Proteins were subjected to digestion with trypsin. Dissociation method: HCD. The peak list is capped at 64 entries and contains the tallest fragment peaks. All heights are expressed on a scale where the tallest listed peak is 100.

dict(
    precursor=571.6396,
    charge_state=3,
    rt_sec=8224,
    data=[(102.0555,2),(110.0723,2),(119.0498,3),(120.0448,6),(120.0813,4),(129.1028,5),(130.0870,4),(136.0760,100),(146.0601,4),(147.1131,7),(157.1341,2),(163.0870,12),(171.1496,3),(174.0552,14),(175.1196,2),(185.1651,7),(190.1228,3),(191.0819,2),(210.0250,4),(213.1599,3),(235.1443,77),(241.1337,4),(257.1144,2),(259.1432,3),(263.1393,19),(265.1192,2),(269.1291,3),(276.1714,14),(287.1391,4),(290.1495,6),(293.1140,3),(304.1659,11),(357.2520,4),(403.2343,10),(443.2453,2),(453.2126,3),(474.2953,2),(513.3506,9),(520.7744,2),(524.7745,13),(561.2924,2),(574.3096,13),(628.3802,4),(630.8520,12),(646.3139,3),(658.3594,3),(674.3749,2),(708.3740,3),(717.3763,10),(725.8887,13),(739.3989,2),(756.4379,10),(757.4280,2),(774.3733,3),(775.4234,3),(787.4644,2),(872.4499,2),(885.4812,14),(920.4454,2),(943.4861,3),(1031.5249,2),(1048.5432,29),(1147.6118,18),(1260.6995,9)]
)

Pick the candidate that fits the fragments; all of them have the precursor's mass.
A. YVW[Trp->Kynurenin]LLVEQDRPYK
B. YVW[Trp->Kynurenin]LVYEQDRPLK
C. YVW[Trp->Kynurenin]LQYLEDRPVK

B
b and y ions matched to peaks: 9 for A, 17 for B and 9 for C.

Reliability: 90%
Interpreted peaks: [(147.11, "y1"), (357.25, "y3"), (513.35, "y4"), (628.38, "y5"), (756.44, "y6"), (885.48, "y7"), (443.25, "y7++"), (1048.54, "y8"), (524.77, "y8++"), (1147.61, "y9"), (574.31, "y9++"), (1260.70, "y10"), (630.85, "y10++"), (725.89, "y11++"), (775.42, "y12++"), (263.14, "b2"), (453.21, "b3"), (129.10, "y1-H2O"), (130.09, "y1-NH3"), (1031.52, "y8-NH3"), (717.38, "y11-NH3++"), (235.14, "a2"), (185.17, "internal LV-CO"), (213.16, "internal LV"), (265.12, "internal YE-CO"), (276.17, "internal W[Trp->Kynurenin]L-CO"), (290.15, "internal VW[Trp->Kynurenin]"), (293.11, "internal YE"), (304.17, "internal W[Trp->Kynurenin]L"), (403.23, "internal VW[Trp->Kynurenin]L"), (102.06, "immonium E"), (136.08, "immonium Y")]